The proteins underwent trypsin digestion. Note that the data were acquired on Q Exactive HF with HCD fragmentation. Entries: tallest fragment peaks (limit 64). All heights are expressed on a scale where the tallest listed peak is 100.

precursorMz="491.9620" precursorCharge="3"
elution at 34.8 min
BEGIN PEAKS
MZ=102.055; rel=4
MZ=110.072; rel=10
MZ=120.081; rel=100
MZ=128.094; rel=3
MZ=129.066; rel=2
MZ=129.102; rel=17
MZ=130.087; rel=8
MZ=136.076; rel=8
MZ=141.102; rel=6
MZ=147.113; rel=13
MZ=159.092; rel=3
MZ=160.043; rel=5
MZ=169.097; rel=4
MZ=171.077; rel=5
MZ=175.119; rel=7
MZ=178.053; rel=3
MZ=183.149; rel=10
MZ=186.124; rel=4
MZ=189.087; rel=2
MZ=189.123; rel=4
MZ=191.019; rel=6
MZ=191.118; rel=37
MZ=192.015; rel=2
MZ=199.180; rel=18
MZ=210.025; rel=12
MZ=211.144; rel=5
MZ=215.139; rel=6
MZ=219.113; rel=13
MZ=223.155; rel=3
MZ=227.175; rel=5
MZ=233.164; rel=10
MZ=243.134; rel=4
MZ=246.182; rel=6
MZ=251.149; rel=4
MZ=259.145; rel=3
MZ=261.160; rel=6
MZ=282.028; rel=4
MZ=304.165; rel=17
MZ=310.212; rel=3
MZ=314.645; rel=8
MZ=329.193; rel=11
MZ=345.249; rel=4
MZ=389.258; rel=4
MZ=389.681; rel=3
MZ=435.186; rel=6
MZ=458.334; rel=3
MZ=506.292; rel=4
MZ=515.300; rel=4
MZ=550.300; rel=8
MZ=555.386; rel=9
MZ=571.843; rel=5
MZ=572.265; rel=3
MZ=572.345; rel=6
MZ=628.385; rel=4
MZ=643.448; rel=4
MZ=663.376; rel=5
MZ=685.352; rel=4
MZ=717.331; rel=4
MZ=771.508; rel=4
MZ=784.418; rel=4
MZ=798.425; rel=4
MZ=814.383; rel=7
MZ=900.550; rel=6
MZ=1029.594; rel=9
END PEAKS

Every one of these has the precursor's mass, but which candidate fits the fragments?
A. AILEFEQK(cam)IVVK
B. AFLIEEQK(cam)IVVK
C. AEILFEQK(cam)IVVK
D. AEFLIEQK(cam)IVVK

Answer: B

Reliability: 90%
Identified fragments: 102.055 = Imm-E | 120.081 = Imm-F | 129.102 = y1-18 | 130.087 = y1-17 | 147.113 = y1 | 191.118 = a2 | 199.180 = int(LI-28) | 215.139 = int(IE-28) | 219.113 = b2 | 227.175 = int(LI) | 233.164 = int(FL-28) | 243.134 = int(IE) | 246.182 = y2 | 261.160 = int(FL) | 345.249 = y3 | 458.334 = y4 | 506.292 = y8-18^2 | 515.300 = y8^2 | 571.843 = y9^2 | 572.265 = int(EEQK(cam)) | 572.345 = y9^2 iso1 | 628.385 = y10^2 | 643.448 = y5 | 685.352 = b6-18 | 771.508 = y6 | 900.550 = y7 | 1029.594 = y8